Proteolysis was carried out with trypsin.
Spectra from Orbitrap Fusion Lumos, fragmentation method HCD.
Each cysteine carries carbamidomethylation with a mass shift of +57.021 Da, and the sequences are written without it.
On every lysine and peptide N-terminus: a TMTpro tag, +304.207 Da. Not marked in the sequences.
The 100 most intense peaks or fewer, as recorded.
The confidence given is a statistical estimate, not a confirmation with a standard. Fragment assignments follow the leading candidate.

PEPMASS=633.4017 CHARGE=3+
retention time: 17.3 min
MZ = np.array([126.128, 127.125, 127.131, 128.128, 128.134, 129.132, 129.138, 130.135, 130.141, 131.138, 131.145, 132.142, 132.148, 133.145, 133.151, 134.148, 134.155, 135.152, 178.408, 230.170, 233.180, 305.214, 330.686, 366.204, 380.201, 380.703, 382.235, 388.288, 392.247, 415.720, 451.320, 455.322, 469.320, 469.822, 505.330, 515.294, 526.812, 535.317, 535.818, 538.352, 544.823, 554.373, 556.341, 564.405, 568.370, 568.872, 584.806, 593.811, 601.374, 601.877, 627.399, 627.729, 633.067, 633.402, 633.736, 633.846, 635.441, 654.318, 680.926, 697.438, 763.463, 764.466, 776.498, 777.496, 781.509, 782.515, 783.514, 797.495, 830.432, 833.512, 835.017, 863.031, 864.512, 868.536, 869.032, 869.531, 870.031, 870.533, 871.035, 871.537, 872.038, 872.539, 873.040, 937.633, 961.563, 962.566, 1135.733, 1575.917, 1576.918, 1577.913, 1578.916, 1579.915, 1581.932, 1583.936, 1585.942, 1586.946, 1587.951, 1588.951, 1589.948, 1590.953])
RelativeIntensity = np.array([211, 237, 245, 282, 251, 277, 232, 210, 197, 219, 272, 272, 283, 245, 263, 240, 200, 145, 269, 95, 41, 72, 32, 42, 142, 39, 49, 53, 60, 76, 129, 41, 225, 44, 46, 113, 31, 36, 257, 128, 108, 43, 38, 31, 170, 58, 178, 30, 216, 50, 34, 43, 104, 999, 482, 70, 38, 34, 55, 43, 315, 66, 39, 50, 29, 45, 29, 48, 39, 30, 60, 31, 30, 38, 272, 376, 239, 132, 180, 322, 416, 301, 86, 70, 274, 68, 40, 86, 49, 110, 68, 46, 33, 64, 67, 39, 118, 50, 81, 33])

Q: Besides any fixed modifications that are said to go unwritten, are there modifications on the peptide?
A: No, none to report.

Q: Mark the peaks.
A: 451.320 y1 +K | 538.352 y2 +S | 763.463 y4 +PQ | 382.235 y4++ | 864.512 y5 +T | 961.563 y6 +P | 697.438 y7++ +K | 392.247 b1 +S | 505.330 b2 +L | 937.633 b3 +K | 469.320 b3++ | 1135.733 b5 +PT | 568.370 b5++ | 680.926 b7++ +PQ | 627.399 precursor-H2O+++ | 633.402 precursor+++ | 305.214 cleaved tag | 126.128 tag reporter | 127.125 tag reporter | 127.131 tag reporter | 128.128 tag reporter | 128.134 tag reporter | 129.132 tag reporter | 129.138 tag reporter | 130.135 tag reporter | 130.141 tag reporter | 131.138 tag reporter | 131.145 tag reporter | 132.142 tag reporter | 132.148 tag reporter | 133.145 tag reporter | 133.151 tag reporter | 134.148 tag reporter | 134.155 tag reporter | 135.152 tag reporter | 469.822 b3++ isotope | 568.872 b5++ isotope | 627.729 precursor-H2O+++ isotope | 633.736 precursor+++ isotope | 764.466 y4 isotope | 962.566 y6 isotope

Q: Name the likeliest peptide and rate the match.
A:
1. SLKPTPQSK (0.99)

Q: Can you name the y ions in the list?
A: y1, y2, y4, y5, y6 and y7.

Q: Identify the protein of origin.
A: Espin (ESPN, B1AK53), residues 664 to 672.

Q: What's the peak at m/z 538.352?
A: The m/z 538.352 peak is y2, meaning the last 2 residues (SK), charge 1+.

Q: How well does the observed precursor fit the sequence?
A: The theoretical m/z is 633.4012, which gives an error of +0.8 ppm.